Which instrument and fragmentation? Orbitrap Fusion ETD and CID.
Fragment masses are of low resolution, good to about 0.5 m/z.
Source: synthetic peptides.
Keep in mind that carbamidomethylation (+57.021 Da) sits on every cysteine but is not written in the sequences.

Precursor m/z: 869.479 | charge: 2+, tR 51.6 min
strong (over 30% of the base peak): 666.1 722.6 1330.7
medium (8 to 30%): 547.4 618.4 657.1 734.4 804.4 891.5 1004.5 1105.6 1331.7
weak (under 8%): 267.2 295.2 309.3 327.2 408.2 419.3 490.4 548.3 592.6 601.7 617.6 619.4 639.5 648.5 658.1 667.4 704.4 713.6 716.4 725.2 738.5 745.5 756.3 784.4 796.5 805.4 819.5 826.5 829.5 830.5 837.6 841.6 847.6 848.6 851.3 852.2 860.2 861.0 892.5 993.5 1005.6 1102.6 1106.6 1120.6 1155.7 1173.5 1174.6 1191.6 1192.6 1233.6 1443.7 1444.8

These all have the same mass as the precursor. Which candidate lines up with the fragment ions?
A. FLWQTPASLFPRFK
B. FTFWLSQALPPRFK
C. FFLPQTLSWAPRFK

Option: C; peptide: FFLPQTLSWAPRFK.

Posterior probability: 99%
Peak identities: 666.1 y11 2+ | 1330.7 y11 | 722.6 y12 2+ | 547.4 y4 | 891.5 y7 | 618.4 y5 | 1331.7 y11 isotope | 734.4 b6 | 1105.6 y9 | 804.4 y6 | 657.1 y11-H2O 2+ | 1004.5 y8 | 892.5 y7 isotope | 847.6 b7 | 295.2 b2 | 805.4 y6 isotope | 1191.6 b10 | 267.2 a2 | 1106.6 y9 isotope | 829.5 b7-H2O | 548.3 y4 isotope | 619.4 y5 isotope | 1005.6 y8 isotope | 1233.6 y10 | 819.5 a7 | 848.6 b7 isotope | 1443.7 y12 | 408.2 b3 | 1102.6 b9-H2O | 1444.8 b12 | 1120.6 b9 | 716.4 b6-H2O | 1192.6 b10 isotope